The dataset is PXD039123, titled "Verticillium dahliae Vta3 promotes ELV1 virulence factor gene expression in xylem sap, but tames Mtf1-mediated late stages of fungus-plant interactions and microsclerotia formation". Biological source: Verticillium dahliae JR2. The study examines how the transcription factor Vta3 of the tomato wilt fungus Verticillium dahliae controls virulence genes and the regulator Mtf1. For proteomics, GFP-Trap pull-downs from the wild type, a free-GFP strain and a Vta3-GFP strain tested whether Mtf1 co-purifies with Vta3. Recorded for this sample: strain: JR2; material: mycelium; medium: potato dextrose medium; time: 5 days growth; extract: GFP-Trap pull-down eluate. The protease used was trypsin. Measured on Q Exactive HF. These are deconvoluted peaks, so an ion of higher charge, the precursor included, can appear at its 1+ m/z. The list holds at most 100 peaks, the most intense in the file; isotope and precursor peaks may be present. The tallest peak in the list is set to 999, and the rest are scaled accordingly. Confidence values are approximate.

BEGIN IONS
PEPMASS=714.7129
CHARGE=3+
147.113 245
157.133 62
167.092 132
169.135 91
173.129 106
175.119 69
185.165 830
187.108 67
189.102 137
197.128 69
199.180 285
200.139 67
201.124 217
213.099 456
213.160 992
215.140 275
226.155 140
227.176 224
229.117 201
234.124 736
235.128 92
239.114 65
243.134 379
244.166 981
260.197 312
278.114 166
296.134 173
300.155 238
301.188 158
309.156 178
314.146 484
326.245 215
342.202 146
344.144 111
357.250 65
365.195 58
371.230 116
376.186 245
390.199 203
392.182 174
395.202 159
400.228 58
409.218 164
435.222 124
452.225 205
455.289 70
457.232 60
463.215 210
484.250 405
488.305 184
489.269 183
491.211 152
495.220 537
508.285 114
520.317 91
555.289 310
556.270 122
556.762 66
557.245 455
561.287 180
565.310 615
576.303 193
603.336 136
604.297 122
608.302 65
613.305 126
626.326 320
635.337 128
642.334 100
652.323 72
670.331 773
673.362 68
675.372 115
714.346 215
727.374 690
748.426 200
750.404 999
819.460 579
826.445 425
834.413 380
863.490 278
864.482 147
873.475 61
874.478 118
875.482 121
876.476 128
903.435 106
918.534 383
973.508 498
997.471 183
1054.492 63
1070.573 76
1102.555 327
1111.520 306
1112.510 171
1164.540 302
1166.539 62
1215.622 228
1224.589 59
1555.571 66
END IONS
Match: SLH(+57.02)GLPGDYNLVALDYLPK - more likely than not, 75%; or (+57.02)-SLHGLPGDYNLVALDYLPK - less likely, 15%
The doubt is over which residue is modified.
Protein: Pyruvate decarboxylase (BJF96_g10023, A0A2J8D0J1) | Residues: 30-48
Peak labels (first sequence):
| m/z | ion |
|---|---|
| 147.113 | y1 |
| 173.129 | a2 |
| 189.102 | b3-18^2 |
| 201.124 | b2 |
| 226.155 | y2-18 |
| 244.166 | y2 |
| 300.155 | int ALD |
| 357.250 | y3 |
| 365.195 | int LH(+57.02)G |
| 392.182 | int LDY |
| 395.202 | b3 |
| 452.225 | b4 |
| 520.317 | y4 |
| 556.270 | b10^2 |
| 565.310 | b5 |
| 604.297 | b11-17^2 |
| 635.337 | y5 |
| 748.426 | y6 |
| 819.460 | y7 |
| 834.413 | b8 |
| 874.478 | y16^2 |
| 918.534 | y8 |
| 997.471 | b9 |
| 1111.520 | b10 |
| 1224.589 | b11 |